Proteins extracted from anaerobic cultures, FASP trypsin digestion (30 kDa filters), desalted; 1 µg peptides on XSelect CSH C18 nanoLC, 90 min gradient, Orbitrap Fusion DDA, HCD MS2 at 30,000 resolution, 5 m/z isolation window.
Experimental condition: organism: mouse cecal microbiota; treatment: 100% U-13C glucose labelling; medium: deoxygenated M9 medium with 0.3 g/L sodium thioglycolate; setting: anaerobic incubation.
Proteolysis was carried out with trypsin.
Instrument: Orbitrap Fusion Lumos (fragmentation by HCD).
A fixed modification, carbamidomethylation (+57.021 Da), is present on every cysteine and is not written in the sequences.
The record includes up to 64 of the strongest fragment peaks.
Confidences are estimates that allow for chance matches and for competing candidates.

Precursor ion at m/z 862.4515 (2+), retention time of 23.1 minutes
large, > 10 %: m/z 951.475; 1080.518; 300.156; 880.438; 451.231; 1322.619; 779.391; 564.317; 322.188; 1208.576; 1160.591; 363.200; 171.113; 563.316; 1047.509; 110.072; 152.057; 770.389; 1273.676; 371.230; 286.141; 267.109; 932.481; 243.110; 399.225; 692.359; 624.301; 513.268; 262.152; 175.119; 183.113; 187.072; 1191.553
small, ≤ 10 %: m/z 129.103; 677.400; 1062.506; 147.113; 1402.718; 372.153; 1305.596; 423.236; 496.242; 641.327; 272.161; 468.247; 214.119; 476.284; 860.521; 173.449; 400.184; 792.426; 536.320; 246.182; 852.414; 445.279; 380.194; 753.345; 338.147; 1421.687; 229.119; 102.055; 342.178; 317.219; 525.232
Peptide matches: {"LAHEILDAANNTGASVK": "75%"}
Peaks accounted for: 102.055 is imm(E), 110.072 is imm(H), 129.103 is y1-H2O, 147.113 is y1, 246.182 is y2, 300.156 is internal-LDA, 322.188 is b3, 338.147 is internal-AHE, 372.153 is internal-DAAN, 380.194 is internal-HEI, 423.236 is a4, 451.231 is b4, 536.320 is a5, 564.317 is b5, 677.400 is b6, 770.389 is y15^2+, 792.426 is b7, 932.481 is y10, 1047.509 is y11, 1160.591 is y12, 1273.676 is y13, 1402.718 is y14